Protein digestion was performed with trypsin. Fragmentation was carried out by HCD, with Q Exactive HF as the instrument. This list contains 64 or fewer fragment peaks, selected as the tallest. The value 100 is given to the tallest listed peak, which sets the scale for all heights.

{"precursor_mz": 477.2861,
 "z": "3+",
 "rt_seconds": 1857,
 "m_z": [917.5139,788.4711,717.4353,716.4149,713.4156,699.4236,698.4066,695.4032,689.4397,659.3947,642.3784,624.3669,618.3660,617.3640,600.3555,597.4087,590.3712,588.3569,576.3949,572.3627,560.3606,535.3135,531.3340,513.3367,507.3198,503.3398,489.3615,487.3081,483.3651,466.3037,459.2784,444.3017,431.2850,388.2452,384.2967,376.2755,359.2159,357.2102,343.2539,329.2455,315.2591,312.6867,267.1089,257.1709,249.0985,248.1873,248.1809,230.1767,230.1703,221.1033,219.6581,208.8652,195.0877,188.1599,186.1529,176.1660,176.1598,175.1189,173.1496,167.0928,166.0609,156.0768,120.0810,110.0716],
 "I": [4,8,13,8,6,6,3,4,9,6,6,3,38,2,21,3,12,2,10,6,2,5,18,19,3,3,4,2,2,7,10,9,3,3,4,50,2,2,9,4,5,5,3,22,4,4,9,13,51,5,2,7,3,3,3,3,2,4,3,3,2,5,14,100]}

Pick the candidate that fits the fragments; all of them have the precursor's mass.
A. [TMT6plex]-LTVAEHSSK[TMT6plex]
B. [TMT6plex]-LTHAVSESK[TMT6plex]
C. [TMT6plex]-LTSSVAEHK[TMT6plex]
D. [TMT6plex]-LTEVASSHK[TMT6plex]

Option C.

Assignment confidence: 99%
Peak assignments: imm H = 110.0716, intact tag = 230.1703, int EH-H2O = 249.0985, y2++ = 257.1709, int EH = 267.1089, y3-H2O++ = 312.6867, a1+ = 315.2591, b1+ = 343.2539, y4++ = 357.2102, y1+ = 376.2755, b2+ = 444.3017, a3+ = 503.3398, y2+ = 513.3367, b3+ = 531.3340, a4+ = 590.3712, b4-H2O+ = 600.3555, b4+ = 618.3660, y3-H2O+ = 624.3669, y3+ = 642.3784, a5+ = 689.4397, y4-H2O+ = 695.4032, b5-H2O+ = 699.4236, y4+ = 713.4156, b5+ = 717.4353, b6+ = 788.4711, b7+ = 917.5139